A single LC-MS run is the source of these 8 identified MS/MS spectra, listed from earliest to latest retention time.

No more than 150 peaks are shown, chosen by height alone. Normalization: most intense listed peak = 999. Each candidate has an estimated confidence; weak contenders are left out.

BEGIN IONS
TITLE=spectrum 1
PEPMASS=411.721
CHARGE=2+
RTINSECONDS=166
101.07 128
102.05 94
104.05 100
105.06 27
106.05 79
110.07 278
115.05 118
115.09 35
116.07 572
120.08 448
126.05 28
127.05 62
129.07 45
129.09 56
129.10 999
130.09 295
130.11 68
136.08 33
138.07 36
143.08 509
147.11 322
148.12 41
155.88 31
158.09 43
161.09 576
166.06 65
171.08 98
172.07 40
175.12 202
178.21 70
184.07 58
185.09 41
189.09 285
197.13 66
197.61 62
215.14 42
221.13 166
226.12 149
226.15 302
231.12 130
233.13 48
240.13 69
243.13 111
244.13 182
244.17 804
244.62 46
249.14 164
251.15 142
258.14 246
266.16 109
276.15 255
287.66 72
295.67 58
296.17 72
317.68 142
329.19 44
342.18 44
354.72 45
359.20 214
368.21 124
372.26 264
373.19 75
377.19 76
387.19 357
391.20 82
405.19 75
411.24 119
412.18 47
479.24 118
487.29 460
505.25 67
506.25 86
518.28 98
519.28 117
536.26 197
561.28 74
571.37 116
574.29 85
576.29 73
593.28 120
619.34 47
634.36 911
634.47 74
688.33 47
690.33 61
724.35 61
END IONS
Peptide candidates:
1. STFDKPK	confident
Peaks accounted for: 129.10 y1-H2O, 634.36 y5, 244.17 y2, 161.09 a2, 487.29 y4, 120.08 imm F, 147.11 y1, 226.15 y2-H2O, 130.09 y1-NH3, 189.09 b2, 372.26 y3, 359.20 y6-H2O²⁺, 317.68 y5²⁺, 368.21 y6²⁺, 171.08 b2-H2O, 391.20 int. FDK, 130.11 y1-H2O+i, 148.12 y1+i

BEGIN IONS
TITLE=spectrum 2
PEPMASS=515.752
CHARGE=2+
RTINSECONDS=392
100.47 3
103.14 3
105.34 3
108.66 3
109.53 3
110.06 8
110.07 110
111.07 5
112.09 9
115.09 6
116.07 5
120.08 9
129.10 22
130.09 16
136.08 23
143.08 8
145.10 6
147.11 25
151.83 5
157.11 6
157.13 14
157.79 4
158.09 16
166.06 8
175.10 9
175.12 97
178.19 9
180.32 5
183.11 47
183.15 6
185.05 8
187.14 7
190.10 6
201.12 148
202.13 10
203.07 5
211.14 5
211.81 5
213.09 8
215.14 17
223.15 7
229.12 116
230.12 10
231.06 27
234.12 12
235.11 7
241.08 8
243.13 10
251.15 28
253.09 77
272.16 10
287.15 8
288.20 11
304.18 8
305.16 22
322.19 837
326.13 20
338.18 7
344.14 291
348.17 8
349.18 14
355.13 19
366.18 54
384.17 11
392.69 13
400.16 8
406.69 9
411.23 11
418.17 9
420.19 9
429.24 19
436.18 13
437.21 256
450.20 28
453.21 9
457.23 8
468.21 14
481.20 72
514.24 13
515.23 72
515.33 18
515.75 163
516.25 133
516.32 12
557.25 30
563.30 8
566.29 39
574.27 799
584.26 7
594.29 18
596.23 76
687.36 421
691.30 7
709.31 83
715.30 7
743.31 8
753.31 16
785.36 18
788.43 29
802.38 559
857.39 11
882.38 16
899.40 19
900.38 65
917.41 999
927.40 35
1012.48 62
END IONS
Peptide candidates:
1. IDDLHDFR	confident
Peaks accounted for: 917.41 y7, 322.19 y2, 574.27 y4, 802.38 y6, 687.36 y5, 344.14 b3, 437.21 y3, 515.75 parent²⁺, 201.12 a2, 229.12 b2, 110.07 imm H, 175.12 y1, 709.31 b6, 253.09 int. HD, 481.20 int. DDLH, 900.38 y7-NH3, 366.18 int. DLH, 566.29 a5, 557.25 y4-NH3, 251.15 int. LH, 450.20 y7-H2O²⁺, 231.06 int. DD, 305.16 y2-NH3, 326.13 b3-H2O, 429.24 a4, 899.40 y7-H2O, 785.36 y6-NH3, 594.29 b5, 158.09 y1-NH3, 392.69 y6-H2O²⁺, 202.13 a2+i, 230.12 b2+i, 112.09 imm R-NH3, 420.19 y3-NH3, 120.08 imm F, 304.18 y2-H2O, 400.16 int. HDF, 457.23 b4, 691.30 b6-H2O, 223.15 int. LH-CO, 157.11 y1-H2O, 203.07 int. DD-CO, 111.07 imm H+i

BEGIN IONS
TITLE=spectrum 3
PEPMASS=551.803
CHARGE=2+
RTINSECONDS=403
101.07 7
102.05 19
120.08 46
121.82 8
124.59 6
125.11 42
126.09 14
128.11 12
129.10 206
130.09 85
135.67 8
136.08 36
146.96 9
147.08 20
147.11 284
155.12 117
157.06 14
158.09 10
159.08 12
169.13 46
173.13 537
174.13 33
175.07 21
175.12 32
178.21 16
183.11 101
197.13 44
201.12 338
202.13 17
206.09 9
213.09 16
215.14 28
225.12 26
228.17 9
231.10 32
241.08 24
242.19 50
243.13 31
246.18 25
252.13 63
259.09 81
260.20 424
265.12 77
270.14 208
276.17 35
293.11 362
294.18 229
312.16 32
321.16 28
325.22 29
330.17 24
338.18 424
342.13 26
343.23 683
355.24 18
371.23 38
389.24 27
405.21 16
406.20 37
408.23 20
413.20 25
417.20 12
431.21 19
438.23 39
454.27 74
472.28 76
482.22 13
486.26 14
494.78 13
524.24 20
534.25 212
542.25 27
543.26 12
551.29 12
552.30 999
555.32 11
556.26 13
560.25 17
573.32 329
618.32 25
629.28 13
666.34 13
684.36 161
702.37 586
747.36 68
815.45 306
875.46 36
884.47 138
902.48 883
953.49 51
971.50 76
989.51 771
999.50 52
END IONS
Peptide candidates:
1. LSSLETEPVK	confident
Peaks accounted for: 902.48 y8, 989.51 y9, 343.23 y3, 702.37 y6, 173.13 a2, 201.12 b2, 573.32 y5, 815.45 y7, 147.11 y1, 270.14 b3-H2O, 129.10 y1-H2O, 684.36 y6-H2O, 884.47 y8-H2O, 183.11 b2-H2O, 130.09 y1-NH3, 472.28 y4, 971.50 y9-H2O, 454.27 y4-H2O, 169.13 int. PV-CO, 197.13 int. PV, 174.13 a2+i, 231.10 int. ET, 312.16 int. SLE-H2O, 243.13 int. LE, 325.22 y3-H2O, 215.14 int. LE-CO, 225.12 int. LE-H2O, 246.18 y2, 330.17 int. SLE, 175.07 int. SS, 408.23 y7²⁺, 147.08 int. SS-CO, 431.21 int. SLET, 102.05 imm E, 202.13 b2+i, 213.09 int. ET-H2O, 157.06 int. SS-H2O, 417.20 int. SSLE, 555.32 y5-H2O, 228.17 y2-H2O

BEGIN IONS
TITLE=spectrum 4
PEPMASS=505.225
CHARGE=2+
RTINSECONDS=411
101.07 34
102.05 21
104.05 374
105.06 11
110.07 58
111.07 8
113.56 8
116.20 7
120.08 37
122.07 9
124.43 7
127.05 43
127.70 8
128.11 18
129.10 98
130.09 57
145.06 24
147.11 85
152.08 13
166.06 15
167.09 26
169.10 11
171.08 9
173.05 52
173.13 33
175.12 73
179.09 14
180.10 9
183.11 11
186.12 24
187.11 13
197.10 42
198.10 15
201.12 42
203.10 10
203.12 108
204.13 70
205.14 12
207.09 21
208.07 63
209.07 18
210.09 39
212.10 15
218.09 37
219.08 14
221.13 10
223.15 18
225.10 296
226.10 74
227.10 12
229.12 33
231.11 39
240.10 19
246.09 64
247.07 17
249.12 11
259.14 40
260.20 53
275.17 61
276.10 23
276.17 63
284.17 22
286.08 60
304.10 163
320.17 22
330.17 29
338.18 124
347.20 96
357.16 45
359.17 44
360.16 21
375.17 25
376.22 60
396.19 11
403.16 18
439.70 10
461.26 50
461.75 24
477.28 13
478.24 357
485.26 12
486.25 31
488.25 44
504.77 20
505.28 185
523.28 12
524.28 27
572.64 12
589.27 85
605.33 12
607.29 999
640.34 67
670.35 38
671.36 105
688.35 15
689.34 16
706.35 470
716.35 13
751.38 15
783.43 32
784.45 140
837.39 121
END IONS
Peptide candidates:
1. GDMVEMATR	confident
Peaks accounted for: 607.29 y5, 706.35 y6, 104.05 imm M, 478.24 y4, 304.10 b3, 837.39 y7, 347.20 y3, 589.27 y5-H2O, 175.12 y1, 276.17 y2, 286.08 b3-H2O, 173.05 b2, 201.12 int. VE-CO, 259.14 y2-NH3, 231.11 y4-NH3²⁺, 229.12 int. VE, 330.17 y3-NH3, 375.17 a4, 145.06 a2, 276.10 a3, 360.16 int. MVE, 102.05 imm E, 403.16 b4, 247.07 int. DM, 688.35 y6-H2O, 219.08 int. DM-CO, 105.06 imm M+i

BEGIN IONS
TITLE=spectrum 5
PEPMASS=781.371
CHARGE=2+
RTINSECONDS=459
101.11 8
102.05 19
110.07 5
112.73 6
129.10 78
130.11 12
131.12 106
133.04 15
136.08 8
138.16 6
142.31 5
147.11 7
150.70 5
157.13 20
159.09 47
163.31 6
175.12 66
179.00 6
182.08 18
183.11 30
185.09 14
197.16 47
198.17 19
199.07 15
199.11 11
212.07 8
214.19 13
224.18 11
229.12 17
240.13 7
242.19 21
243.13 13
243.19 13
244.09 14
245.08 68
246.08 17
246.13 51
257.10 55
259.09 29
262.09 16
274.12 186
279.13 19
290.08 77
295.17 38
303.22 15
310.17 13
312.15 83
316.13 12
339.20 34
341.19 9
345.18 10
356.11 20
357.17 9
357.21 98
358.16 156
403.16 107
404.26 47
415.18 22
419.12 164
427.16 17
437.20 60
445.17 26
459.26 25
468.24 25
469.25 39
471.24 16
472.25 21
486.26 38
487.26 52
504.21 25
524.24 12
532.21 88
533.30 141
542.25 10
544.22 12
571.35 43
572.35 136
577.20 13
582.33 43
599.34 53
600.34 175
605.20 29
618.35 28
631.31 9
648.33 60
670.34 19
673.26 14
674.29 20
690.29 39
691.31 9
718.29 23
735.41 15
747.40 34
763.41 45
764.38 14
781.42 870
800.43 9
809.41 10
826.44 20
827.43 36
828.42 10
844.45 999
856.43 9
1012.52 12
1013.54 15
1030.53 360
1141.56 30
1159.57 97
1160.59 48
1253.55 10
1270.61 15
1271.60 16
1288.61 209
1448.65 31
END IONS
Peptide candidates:
1. LC(cam)EEWPVDETKR	confident
Peaks accounted for: 844.45 y7, 1030.53 y8, 1288.61 y10, 274.12 b2, 419.12 int. C(cam)EE, 533.30 y4, 403.16 b3, 1159.57 y9, 532.21 b4, 312.15 int. PVD, 290.08 int. C(cam)E, 245.08 int. DE, 175.12 y1, 648.33 y5, 246.13 a2, 159.09 imm W, 404.26 y3, 690.29 a5, 827.43 y7-NH3, 747.40 y6, 1448.65 y11, 1141.56 y9-H2O, 259.09 int. EE, 605.20 int. C(cam)EEW, 445.17 int. EEW, 504.21 a4, 718.29 b5, 826.44 y7-H2O, 102.05 imm E, 670.34 int. PVDETK, 246.08 int. DE+i, 427.16 int. EEW-H2O, 1271.60 y10-NH3, 262.09 int. C(cam)E-CO, 133.04 imm C(cam), 1270.61 y10-H2O, 303.22 y2, 1012.52 y8-H2O, 316.13 int. EW, 631.31 y5-NH3, 101.11 imm K

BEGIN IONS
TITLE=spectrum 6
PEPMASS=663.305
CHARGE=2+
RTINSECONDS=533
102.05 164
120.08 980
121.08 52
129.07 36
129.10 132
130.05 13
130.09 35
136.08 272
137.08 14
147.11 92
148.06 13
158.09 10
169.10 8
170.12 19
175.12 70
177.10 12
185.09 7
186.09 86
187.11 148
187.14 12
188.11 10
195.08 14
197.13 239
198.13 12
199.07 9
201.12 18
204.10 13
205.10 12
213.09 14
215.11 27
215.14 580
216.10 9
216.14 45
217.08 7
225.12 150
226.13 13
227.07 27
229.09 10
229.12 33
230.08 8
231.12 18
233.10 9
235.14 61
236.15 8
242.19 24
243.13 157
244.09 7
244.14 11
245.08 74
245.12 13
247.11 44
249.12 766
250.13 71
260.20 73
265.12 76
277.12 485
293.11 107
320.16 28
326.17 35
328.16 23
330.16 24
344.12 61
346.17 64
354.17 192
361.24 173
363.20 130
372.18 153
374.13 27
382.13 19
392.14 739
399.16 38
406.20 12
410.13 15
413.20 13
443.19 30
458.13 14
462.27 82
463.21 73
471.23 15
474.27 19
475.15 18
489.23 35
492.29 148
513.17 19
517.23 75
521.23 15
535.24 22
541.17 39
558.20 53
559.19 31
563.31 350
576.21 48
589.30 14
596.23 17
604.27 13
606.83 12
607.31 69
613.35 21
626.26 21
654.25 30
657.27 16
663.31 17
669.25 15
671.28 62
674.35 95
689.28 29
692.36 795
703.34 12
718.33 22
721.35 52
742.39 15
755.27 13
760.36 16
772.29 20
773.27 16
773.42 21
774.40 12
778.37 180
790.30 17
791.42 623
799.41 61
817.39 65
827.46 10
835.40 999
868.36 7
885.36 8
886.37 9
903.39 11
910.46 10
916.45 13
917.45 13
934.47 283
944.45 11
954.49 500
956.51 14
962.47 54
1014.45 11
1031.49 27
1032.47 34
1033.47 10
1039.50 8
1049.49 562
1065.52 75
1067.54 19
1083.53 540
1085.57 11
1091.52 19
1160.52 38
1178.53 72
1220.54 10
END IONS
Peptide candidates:
1. FEDVGGNDMTLK	confident
Peaks accounted for: 835.40 y8, 120.08 imm F, 249.12 a2, 392.14 b3, 215.14 int. TL, 1049.49 y10, 277.12 b2, 934.47 y9, 197.13 int. TL-H2O, 778.37 y7, 361.24 y3, 102.05 imm E, 492.29 y4, 129.10 y1-H2O, 147.11 y1, 245.08 int. ED, 260.20 y2, 1178.53 y11, 250.13 a2+i, 607.31 y5, 817.39 y8-H2O, 344.12 int. GGND, 121.08 imm F+i, 721.35 y6, 216.14 int. TL+i, 1160.52 y11-H2O, 130.09 y1-NH3, 227.07 int. ED-H2O, 1031.49 y10-H2O, 242.19 y2-H2O, 328.16 int. VGGN, 474.27 y4-H2O, 663.31 parent²⁺, 760.36 y7-H2O, 589.30 y5-H2O, 917.45 y9-H2O+i, 916.45 y9-H2O, 198.13 int. TL-H2O+i, 187.14 int. TL-CO, 229.09 int. GGN, 233.10 int. MT, 230.08 int. ND, 217.08 int. ED-CO

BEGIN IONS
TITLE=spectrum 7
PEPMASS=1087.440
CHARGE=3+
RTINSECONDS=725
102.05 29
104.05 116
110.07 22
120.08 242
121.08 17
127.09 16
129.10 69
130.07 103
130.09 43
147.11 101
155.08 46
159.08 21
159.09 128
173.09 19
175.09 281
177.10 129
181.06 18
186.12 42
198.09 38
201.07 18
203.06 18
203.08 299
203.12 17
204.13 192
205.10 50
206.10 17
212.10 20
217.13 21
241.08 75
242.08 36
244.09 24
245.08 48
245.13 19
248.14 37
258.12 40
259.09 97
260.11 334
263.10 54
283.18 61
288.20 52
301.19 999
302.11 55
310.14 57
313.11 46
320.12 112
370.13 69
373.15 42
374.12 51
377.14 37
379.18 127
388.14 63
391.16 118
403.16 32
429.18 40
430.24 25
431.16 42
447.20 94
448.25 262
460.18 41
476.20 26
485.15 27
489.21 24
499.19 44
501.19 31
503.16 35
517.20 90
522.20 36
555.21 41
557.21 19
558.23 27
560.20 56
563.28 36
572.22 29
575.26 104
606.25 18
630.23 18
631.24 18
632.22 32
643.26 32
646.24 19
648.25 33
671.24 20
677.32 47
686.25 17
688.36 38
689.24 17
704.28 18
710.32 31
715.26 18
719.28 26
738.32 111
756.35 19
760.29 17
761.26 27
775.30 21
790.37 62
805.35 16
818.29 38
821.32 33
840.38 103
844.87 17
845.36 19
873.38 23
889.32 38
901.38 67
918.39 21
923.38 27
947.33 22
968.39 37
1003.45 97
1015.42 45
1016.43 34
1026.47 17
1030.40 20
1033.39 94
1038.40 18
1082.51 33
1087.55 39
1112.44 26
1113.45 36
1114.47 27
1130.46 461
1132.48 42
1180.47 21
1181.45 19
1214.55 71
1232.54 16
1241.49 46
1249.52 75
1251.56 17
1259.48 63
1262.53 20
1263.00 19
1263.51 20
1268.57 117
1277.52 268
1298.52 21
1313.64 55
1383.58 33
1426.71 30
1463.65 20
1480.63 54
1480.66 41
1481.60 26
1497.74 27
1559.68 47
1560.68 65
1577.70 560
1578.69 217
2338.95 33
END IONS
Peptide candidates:
1. MAGFDGSAWDEEEEEPPDHQYYNDFPGK	confident
Peaks accounted for: 301.19 y3, 1577.70 y13, 260.11 b3, 203.08 b2, 175.09 a2, 448.25 y4, 120.08 imm F, 1578.69 y13+i, 204.13 y2, 177.10 int. GF-CO, 159.09 imm W, 391.16 int. AGFD, 1268.57 y10, 104.05 imm M, 320.12 int. GFD, 738.32 int. PPDHQY, 575.26 int. PPDHQ, 840.38 y7, 147.11 y1, 259.09 int. EE, 1003.45 y8, 447.20 int. PPDH, 241.08 int. EE-H2O, 129.10 y1-H2O, 370.13 int. EEE-H2O, 1560.68 y13-NH3, 388.14 int. EEE, 283.18 y3-H2O, 310.14 int. PPD, 302.11 int. WD, 263.10 int. FD, 374.12 int. DEE, 205.10 int. GF, 245.08 int. DE, 677.32 y6, 1559.68 y13-H2O, 155.08 int. PG, 130.09 y1-NH3, 431.16 int. WDE, 373.15 int. AWD, 186.12 y2-H2O, 1480.66 y12, 258.12 int. AW, 377.14 int. NDF, 522.20 b5, 563.28 y5, 503.16 int. DEEE, 1383.58 y11, 648.25 b7-H2O, 102.05 imm E, 923.38 b9, 719.28 b8-H2O, 430.24 y4-H2O, 110.07 imm H, 159.08 int. SA, 918.39 y15²⁺, 217.13 int. FP-CO, 245.13 int. FP, 1038.40 b10, 1251.56 y10-NH3, 844.87 y14-H2O²⁺, 206.10 int. GF+i, 121.08 imm F+i, 127.09 int. PG-CO

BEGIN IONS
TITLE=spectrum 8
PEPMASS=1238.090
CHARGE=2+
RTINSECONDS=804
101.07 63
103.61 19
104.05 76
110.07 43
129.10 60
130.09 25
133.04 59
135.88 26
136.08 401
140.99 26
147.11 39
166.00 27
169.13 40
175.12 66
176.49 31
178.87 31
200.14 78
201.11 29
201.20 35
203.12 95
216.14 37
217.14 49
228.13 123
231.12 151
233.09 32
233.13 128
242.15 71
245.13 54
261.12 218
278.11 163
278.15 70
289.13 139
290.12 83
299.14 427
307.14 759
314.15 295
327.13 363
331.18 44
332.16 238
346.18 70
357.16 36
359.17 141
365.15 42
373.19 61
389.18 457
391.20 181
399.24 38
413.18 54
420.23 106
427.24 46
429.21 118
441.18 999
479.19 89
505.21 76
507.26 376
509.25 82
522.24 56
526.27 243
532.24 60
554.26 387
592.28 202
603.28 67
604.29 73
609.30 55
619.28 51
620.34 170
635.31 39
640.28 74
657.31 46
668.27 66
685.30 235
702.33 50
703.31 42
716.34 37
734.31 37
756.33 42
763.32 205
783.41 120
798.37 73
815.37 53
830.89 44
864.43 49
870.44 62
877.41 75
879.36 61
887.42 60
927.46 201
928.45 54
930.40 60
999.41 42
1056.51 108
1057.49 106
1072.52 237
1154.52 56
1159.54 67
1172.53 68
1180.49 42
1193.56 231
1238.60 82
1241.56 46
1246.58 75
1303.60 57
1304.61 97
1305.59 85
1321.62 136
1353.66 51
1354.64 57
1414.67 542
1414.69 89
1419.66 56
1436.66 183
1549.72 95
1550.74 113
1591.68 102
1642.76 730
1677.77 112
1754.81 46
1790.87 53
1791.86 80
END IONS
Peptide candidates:
1. YYNLMIQLDQHEGSYLSIC(cam)K	confident
Peaks accounted for: 441.18 b3, 307.14 y2, 299.14 a2, 136.08 imm Y, 554.26 b4, 507.26 y4, 327.13 b2, 526.27 a4, 685.30 b5, 1193.56 y10, 927.46 y8, 1436.66 y12, 391.20 int. YNL, 620.34 y5, 278.11 int. YN, 359.17 int. NLM, 289.13 y2-H2O, 1321.62 y11, 228.13 int. NL, 783.41 y6, 1550.74 y13+i, 1677.77 y14, 1056.51 y9, 420.23 y3, 1549.72 y13, 290.12 y2-NH3, 1791.86 y15+i, 200.14 int. NL-CO, 104.05 imm M, 798.37 b6, 242.15 int. IQ, 668.27 b5-NH3, 101.07 imm Q, 870.44 y7, 373.19 int. MIQ, 129.10 y1-H2O, 887.42 y15-NH3²⁺, 133.04 imm C(cam), 1303.60 y11-H2O, 522.24 int. YNLM, 1419.66 b11, 245.13 int. LM, 413.18 a3, 1790.87 y15, 217.14 int. LM-CO, 657.31 a5, 830.89 y14-NH3²⁺, 110.07 imm H, 147.11 y1, 130.09 y1-NH3

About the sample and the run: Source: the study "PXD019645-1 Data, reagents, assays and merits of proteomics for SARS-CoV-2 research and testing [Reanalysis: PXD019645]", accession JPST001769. Protease for the digest: trypsin. MS used: Orbitrap Fusion Lumos.